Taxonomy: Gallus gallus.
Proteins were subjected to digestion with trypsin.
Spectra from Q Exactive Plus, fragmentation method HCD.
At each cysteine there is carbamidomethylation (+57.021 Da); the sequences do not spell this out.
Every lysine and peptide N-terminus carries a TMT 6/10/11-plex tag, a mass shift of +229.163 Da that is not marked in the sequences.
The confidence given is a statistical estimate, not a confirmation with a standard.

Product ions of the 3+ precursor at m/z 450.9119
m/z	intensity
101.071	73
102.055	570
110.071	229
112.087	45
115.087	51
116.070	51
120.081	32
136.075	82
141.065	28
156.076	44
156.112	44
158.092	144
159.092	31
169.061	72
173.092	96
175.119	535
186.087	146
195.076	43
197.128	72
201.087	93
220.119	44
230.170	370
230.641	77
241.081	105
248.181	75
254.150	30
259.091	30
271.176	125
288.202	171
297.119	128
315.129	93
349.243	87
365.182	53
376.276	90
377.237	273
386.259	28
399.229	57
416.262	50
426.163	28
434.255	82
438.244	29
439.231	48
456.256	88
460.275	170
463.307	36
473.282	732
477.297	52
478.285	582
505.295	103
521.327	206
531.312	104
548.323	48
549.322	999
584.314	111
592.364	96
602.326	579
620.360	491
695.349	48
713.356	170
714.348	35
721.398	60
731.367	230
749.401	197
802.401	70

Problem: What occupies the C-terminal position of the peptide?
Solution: Arginine [R].

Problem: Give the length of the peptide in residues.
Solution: Number of residues: 10.

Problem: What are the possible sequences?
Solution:
  FTAAEEGQLR 0.99

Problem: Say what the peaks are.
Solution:
Q immonium 101.07
E immonium 102.06
R-NH3 immonium 112.09
F immonium 120.08
y1-NH3 158.09
internal-TA 173.09
y1 175.12
internal-GQ 186.09
internal-AE 201.09
tag ion 230.17
internal-EE-H2O 241.08
internal-EE 259.09
y2-NH3 271.18
y2 288.20
internal-EGQ-H2O 297.12
internal-EGQ 315.13
a1 349.24
b1 377.24
y3 416.26
y4-NH3 456.26
b2-H2O 460.28
y4 473.28
b2 478.29
a3 521.33
b3-H2O 531.31
b3 549.32
y5-H2O 584.31
a4 592.36
y5 602.33
b4 620.36
y6-H2O 713.36
y6 731.37
b5 749.40
y7 802.40

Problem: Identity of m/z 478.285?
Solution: The annotation at m/z 478.285 is b2, which stands for the first 2 residues (FT), charge 1+.